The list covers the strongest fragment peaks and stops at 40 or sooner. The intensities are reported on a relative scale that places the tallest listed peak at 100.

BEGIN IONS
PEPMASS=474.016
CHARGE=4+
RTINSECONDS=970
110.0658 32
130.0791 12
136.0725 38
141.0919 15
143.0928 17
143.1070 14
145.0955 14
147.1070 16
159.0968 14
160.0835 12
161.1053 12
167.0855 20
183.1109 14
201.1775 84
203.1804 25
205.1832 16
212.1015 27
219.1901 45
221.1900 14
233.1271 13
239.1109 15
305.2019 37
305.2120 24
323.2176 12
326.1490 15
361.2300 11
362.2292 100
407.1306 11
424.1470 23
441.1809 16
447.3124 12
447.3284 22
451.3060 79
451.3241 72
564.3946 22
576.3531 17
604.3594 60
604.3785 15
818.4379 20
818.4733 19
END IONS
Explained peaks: [(451.3241, "y1+"), (564.3946, "y2+"), (362.2292, "b1+"), (604.3594, "b3+"), (447.3284, "a2+"), (305.2120, "intact tag")]
Sequence: [iTRAQ8plex]-GLEVDPNNDALK[iTRAQ8plex]
Reliability: 90%
Alternative assignments: none close
Cleavages seen: 4 of 11
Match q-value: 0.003
From protein: STI1 domain-containing protein (Ahy_A01g002740, A0A445ER99)
Protein positions: 96-107
Protein's organism: Arachis hypogaea
Order not fixed by the main ion series: L2-E3, V4-A10

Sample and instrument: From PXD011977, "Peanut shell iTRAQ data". Material from Arachis hypogaea was analysed. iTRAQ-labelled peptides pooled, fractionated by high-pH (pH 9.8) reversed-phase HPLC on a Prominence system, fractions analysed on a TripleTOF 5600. Conditions of this sample: run type: fraction series; material: shell; extract: high-pH reversed-phase peptide fraction; itraq channels: mixed treatment conditions. The protease here was trypsin. The instrument was TripleTOF 5600.